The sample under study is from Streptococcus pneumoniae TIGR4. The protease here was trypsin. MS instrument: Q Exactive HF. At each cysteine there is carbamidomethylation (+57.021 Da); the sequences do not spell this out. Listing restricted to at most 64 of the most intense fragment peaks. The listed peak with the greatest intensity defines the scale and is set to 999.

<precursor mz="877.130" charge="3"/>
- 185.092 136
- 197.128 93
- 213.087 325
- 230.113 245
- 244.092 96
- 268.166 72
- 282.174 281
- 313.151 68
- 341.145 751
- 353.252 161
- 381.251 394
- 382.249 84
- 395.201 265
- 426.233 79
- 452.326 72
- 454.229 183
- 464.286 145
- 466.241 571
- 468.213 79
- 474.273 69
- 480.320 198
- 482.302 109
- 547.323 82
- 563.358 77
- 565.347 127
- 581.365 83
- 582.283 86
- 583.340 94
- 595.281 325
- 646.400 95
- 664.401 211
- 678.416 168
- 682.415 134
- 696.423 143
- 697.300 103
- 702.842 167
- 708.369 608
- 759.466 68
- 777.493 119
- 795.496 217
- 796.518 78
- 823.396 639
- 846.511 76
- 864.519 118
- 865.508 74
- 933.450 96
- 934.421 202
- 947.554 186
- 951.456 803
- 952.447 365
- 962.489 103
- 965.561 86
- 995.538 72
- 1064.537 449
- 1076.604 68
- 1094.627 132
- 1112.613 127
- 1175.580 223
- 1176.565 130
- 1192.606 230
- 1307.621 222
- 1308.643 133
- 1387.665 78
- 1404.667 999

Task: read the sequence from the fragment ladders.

At charge 3+, a precursor m/z of 877.130 gives a neutral mass of 2628.368 Da.

With water plus a proton (19.018) as the starting point, the y ladder from the C-terminus reads:
y(n) 395.201: +376.183 = an open gap
y(n) 466.241: +71.040 = A
y(n) 595.281: +129.040 = E
y(n) 708.369: +113.088 = L/I
y(n) 823.396: +115.027 = D
y(n) 951.456: +128.060 = Q
y(n) 1064.537: +113.081 = L/I
y(n) 1192.606: +128.069 = Q
y(n) 1307.621: +115.015 = D
y(n) 1404.667: +97.046 = P
From the end of the y ladder to the whole peptide (MH+): 1224.71 = an open gap

The b-ion series, read from the N-terminus, with a start of 1.007 (one proton):
b2 197.128: +196.121 = a gap consistent with P + V
b3 268.166: +71.038 = A
b4 381.251: +113.085 = L/I
b5 480.320: +99.069 = V
b6 581.365: +101.045 = T
b7 682.415: +101.050 = T
b8 795.496: +113.081 = L/I
b(n) 1112.613: +317.117 = a gap consistent with M + W

Given the precursor mass, the b ion at 1112.613 and the y ion at 1404.667 break bonds that are 113.10 apart: L/I

From these steps alone: <gap 196.121>ALVTTL<gap 317.117>LPDQLQDLEA<gap 376.183>. L stands for leucine or isoleucine, which have the same mass.

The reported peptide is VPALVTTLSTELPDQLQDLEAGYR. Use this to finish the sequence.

196.121: VP, 196.121 by calculation
317.117: STE, 317.122 by calculation
376.183: GYR, 376.186 by calculation
Its calculated mass is 2628.365 Da, and the precursor gives 2628.368.

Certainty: 99%
Peaks accounted for: y12 at 1404.67; y8 at 951.46; internal PDQ at 341.15; y7 at 823.40; y6 at 708.37; y4 at 466.24; y9 at 1064.54; b4 at 381.25; internal PD at 213.09; y5 at 595.28; y3 at 395.20; y10 at 1192.61; y10-NH3 at 1175.58; y11 at 1307.62; b8 at 795.50; b7-H2O at 664.40; y8-NH3 at 934.42; b5 at 480.32; internal LPDQ at 454.23; y12++ at 702.84; a4 at 353.25; internal PD-CO at 185.09; b7 at 682.42; b11 at 1112.61; b8-H2O at 777.49; b9-H2O at 864.52; y8-H2O at 933.45; internal DQ at 244.09; b2 at 197.13; b10-H2O at 965.56; b6 at 581.37; y12-NH3 at 1387.67; b6-H2O at 563.36; b3 at 268.17; a5 at 452.33